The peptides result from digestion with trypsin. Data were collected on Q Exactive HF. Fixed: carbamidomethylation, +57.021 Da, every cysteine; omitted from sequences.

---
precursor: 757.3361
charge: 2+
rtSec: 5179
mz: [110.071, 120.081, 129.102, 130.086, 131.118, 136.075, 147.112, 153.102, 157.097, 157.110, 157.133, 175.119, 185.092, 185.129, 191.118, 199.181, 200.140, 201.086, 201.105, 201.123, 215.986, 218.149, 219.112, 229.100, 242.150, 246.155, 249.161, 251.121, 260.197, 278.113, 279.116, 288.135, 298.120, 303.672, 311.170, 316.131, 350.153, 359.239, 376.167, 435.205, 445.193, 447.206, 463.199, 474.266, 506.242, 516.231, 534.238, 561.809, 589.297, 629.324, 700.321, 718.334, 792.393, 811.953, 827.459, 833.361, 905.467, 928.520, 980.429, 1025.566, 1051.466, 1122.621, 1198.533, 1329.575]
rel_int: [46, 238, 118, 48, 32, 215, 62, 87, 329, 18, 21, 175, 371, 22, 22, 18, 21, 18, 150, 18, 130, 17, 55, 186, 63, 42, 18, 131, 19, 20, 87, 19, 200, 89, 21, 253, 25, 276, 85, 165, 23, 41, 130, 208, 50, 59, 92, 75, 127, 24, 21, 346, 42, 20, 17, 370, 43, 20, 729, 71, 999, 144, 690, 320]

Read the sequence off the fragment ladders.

The precursor at m/z 757.3361, charge 2+, has a neutral mass of 1512.658 Da.

The y ions, taken from the C-terminus, build up from water plus a proton (19.018):
y1 175.119: +156.101 = R
y2 246.155: +71.036 = A
y3 359.239: +113.084 = L/I
y4 474.266: +115.027 = D
y5 589.297: +115.031 = D
y6 718.334: +129.037 = E
y7 833.361: +115.027 = D
y8 980.429: +147.068 = F
y9 1051.466: +71.037 = A
y10 1198.533: +147.067 = F
y11 1329.575: +131.042 = M
Whole peptide (MH+) minus the last y ion: 184.09 = possibly P + S (order not shown)

The b ladder begins at 1.007 (a proton) and is read from the N-terminus:
b2 185.092: +184.085 = possibly P + S (order not shown)
b3 316.131: +131.039 = M
b4 463.199: +147.068 = F
b5 534.238: +71.039 = A

Reading, N- to C-terminus: {184.085}MFAFDEDDLAR (unresolved stretches are given as masses). Leu and Ile weigh the same, so both are written L.

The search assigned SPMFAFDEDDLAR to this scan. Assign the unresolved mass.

The gap of 184.085 is SP, calculated 184.085.
The whole peptide comes to 1512.655 Da, against 1512.658 measured.

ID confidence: 0.99
Fragment matches: 1051.466 y9; 980.429 y8; 1198.533 y10; 185.092 b2; 833.361 y7; 718.334 y6; 157.097 a2; 1329.575 y11; 359.239 y3; 316.131 b3; 120.081 imm F; 474.266 y4; 298.120 b3-H2O; 229.100 internal PM; 175.119 y1; 435.205 a4; 201.105 internal PM-CO; 251.121 internal MF-CO; 463.199 b4; 589.297 y5; 534.238 b5; 279.116 internal MF; 376.167 internal PMF; 516.231 b5-H2O; 219.112 internal FA; 506.242 a5; 246.155 y2; 447.206 internal PMFA; 350.153 internal MFA; 445.193 b4-H2O; 191.118 internal FA-CO; 185.129 internal LA; 700.321 y6-H2O; 157.133 internal LA-CO; 288.135 a3; 157.110 y1-H2O